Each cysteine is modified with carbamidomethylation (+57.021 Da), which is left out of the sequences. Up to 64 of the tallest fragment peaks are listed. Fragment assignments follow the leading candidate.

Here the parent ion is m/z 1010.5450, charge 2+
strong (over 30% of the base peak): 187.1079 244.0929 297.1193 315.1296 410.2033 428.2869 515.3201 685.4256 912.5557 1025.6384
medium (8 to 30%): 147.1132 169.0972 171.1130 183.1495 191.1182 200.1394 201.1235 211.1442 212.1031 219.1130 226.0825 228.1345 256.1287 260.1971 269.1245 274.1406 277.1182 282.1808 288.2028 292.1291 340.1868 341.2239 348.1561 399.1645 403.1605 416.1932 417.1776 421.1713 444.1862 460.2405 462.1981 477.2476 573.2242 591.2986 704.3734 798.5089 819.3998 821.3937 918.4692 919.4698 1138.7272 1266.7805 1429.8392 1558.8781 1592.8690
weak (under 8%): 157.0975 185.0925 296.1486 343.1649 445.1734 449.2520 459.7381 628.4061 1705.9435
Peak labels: 147.11 (y1), 260.20 (y2), 428.29 (y4), 515.32 (y5), 628.41 (y6), 685.43 (y7), 798.51 (y8), 912.56 (y9), 1025.64 (y10), 1138.73 (y11), 1266.78 (y12), 1429.84 (y13), 1558.88 (y14), 1705.94 (y15), 244.09 (b2), 315.13 (b3), 462.20 (b4), 226.08 (b2-H2O), 297.12 (b3-H2O), 444.19 (b4-H2O), 445.17 (b4-NH3), 573.22 (b5-H2O), 157.10 (int SP-CO), 169.10 (int PA), 171.11 (int IG), 185.09 (int SP), 191.12 (int AF-CO), 200.14 (int IN-CO), 201.12 (int LS), 219.11 (int AF), 228.13 (int IN), 256.13 (int SPA), 277.12 (int FE), 282.18 (int PAL), 292.13 (int YQ), 348.16 (int AFE), 403.16 (int EYQ-H2O), 421.17 (int EYQ)
Interpretation: ENAFEYQIINIGLSPALK, very high, 99%
Mods: none
Chemical formula: C93H146N22O28
Calculated monoisotopic mass: 2019.0677 Da
Backbone bonds with an ion: 15 of 17
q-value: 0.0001
Species: Caenorhabditis elegans
Residues whose order the peaks leave open: E1-N2, P15-A16

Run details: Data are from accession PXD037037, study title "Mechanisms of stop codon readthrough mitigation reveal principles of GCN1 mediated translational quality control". Species in the dataset: Caenorhabditis elegans and Homo sapiens. The proteins underwent trypsin digestion. Run on Q Exactive HF, fragmented with HCD.